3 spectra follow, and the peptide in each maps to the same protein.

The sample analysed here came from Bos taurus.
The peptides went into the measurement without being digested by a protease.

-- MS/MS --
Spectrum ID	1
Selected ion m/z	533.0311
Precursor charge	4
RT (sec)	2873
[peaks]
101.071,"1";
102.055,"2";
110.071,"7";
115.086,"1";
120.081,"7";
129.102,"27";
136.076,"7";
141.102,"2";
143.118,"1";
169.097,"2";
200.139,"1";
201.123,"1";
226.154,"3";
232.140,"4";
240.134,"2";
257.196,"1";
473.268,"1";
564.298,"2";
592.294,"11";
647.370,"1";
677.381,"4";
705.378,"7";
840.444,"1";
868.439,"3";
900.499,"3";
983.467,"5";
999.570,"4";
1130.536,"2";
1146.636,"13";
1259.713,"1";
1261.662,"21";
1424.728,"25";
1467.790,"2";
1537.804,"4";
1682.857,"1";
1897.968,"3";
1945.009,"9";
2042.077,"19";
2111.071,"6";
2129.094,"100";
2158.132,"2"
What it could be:
1) SPNRHLYDFVGNIRLDGR	0.99
Assignments: precursor 2129.094 | y12 1424.728 | y11 1261.662 | y17 2042.077 | y10 1146.636 | b5 592.294 | y16 1945.009 | b6 705.378 | immonium Y 136.076 | immonium H 110.071 | immonium F 120.081 | b8 983.467 | y2 232.140 | y9 999.570 | a6 677.381 | y13 1537.804 | y8 900.499 | b16 1897.968 | b7 868.439 | a5 564.298 | b9 1130.536 | a7 840.444

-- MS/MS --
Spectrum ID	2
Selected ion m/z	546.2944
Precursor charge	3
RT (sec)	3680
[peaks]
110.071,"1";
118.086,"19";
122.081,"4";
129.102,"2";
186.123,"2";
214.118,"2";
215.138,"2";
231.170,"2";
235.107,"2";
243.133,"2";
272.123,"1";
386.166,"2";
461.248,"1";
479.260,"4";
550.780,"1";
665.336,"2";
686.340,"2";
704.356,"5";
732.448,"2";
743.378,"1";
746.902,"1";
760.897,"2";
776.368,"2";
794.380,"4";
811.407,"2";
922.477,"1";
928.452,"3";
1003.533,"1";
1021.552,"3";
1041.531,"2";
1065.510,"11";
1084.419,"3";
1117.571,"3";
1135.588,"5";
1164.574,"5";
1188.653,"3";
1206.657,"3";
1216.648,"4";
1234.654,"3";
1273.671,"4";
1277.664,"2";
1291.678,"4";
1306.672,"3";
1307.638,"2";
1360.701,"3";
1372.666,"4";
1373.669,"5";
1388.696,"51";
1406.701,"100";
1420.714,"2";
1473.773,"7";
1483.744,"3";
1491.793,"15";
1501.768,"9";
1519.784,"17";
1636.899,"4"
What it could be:
1) EIVHWEKVNVGDIV	0.99
Assignments: b12 1406.701 | b12-H2O 1388.696 | y1 118.086 | b13 1519.784 | a13 1491.793 | b13-H2O 1501.768 | b9 1135.588 | b11-H2O 1273.671 | b6 794.380 | b4 479.260 | b10-H2O 1216.648 | b11 1291.678 | b10 1234.654 | a10 1206.657 | b9-H2O 1117.571 | b8 1021.552 | internal VN-CO 186.123 | internal VN 214.118 | y2 231.170 | b2 243.133 | a2 215.138 | b5 665.336 | y11-H2O 1277.664 | internal NVGD 386.166 | b6-H2O 776.368 | b7 922.477 | b4-H2O 461.248 | b8-H2O 1003.533 | internal VGD 272.123 | immonium H 110.071

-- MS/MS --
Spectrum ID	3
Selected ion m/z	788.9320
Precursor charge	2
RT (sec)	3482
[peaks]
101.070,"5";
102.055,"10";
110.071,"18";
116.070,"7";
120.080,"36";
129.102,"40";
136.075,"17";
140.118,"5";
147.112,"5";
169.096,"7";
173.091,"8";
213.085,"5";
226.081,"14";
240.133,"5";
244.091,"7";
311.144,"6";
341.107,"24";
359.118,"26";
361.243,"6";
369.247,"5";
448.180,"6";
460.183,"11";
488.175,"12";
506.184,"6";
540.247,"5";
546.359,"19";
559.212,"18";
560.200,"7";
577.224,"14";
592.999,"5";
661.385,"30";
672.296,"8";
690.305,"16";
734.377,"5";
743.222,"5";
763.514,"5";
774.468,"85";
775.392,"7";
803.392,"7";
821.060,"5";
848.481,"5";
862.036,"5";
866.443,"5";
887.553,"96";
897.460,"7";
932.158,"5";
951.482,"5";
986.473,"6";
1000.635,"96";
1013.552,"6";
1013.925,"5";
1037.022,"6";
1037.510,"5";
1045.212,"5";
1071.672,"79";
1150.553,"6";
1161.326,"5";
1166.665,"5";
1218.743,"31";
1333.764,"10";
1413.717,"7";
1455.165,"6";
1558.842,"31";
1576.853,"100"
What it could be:
1) ENDFALIIDGKTLK	0.99
Assignments: precursor 1576.853 | y8 887.553 | y9 1000.635 | y7 774.468 | y10 1071.672 | y1-H2O 129.102 | immonium F 120.080 | y11 1218.743 | y6 661.385 | b3 359.118 | b3-H2O 341.107 | y5 546.359 | b5-H2O 559.212 | b6 690.305 | b2-H2O 226.081 | b5 577.224 | b4-H2O 488.175 | a1 102.055 | y12 1333.764 | b6-H2O 672.296 | b5-NH3 560.200 | b2 244.091 | a7 775.392 | b7 803.392 | b13-NH3 1413.717 | b4 506.184 | internal NDFA 448.180 | y3 361.243 | y1 147.112

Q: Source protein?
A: Probable phospholipid-transporting ATPase IA (ATP8A1, Q29449).

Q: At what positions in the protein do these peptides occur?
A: EIVHWEKVNVGDIV (144-157), SPNRHLYDFVGNIRLDGR (223-240), ENDFALIIDGKTLK (722-735).

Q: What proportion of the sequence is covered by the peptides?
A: 4%, that is 46 of 1149 residues.